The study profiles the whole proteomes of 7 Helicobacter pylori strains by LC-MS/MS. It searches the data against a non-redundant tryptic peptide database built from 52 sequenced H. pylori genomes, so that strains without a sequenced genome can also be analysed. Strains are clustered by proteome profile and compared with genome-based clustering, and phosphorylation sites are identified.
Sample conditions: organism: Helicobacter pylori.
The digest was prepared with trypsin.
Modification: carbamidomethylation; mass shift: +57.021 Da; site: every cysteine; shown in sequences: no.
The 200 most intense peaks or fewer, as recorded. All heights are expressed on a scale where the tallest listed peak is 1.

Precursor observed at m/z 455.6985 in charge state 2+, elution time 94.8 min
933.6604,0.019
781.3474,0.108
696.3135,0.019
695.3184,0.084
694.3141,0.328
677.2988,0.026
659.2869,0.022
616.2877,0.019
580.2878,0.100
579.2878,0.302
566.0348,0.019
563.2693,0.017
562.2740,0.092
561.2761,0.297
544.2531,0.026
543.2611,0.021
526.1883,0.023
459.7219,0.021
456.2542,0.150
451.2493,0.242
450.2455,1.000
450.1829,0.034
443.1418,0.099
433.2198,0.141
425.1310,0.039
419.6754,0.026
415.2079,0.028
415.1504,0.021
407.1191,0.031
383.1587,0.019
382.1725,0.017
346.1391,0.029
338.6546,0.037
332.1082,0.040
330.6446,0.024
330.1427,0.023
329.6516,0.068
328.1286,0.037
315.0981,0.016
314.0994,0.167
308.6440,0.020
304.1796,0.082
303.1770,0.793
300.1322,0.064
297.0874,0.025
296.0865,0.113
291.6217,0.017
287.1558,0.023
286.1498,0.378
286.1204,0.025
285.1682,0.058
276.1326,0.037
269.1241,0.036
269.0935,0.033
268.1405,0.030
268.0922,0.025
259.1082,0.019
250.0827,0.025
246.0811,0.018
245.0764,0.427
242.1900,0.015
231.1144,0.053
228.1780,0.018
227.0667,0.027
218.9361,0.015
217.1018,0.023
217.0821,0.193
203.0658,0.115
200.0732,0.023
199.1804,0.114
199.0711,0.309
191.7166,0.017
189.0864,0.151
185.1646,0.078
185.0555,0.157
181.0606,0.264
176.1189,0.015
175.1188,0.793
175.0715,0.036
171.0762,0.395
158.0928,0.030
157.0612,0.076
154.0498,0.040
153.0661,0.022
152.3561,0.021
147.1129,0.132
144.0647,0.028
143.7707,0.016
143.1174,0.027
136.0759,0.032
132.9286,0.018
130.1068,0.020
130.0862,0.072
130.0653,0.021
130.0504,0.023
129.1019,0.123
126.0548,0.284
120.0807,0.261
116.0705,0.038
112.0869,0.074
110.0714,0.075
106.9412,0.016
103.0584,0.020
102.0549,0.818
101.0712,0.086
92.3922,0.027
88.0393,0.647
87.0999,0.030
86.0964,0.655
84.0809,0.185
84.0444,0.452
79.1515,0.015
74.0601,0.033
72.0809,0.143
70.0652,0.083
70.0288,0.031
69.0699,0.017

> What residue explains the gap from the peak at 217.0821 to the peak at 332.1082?
The gap comes to 115.0261. The residue that fits is aspartate (D), residue mass 115.0269.

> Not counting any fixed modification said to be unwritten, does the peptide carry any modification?
No, none.

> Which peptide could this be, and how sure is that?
{"ESDEFQR": "high"}

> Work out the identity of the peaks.
immonium E-H2O = 84.0444, immonium D = 88.0393, immonium Q = 101.0712, a1 = 102.0549, a1 isotope = 103.0584, immonium R-NH3 = 112.0869, immonium F = 120.0807, y1-NH3 = 158.0928, internal SD-CO = 175.0715, y1 = 175.1188, internal SD-H2O = 185.0555, a2 = 189.0864, b2-H2O = 199.0711, b2-H2O isotope = 200.0732, internal SD = 203.0658, b2 = 217.0821, internal DE-H2O = 227.0667, internal DE = 245.0764, internal DE isotope = 246.0811, internal FQ = 276.1326, y2-H2O = 285.1682, y2-NH3 = 286.1498, y2-NH3 isotope = 287.1558, y2 = 303.1770, y2 isotope = 304.1796, b3-H2O = 314.0994, b3 = 332.1082, y5-H2O²⁺ = 338.6546, y6-H2O²⁺ = 382.1725, y3-NH3 = 433.2198, b4-H2O = 443.1418, y3 = 450.2455, y3 isotope = 451.2493, y4-H2O = 561.2761, y4-H2O isotope = 562.2740, y4 = 579.2878, y4 isotope = 580.2878, y5 = 694.3141, y5 isotope = 695.3184, y6 = 781.3474

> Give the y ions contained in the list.
y1, y2, y3, y4, y5 and y6.

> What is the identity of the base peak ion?
Peak m/z 450.2455 -> y3: the last 3 residues (FQR), charge 1+.

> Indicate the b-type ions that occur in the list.
b2 and b3.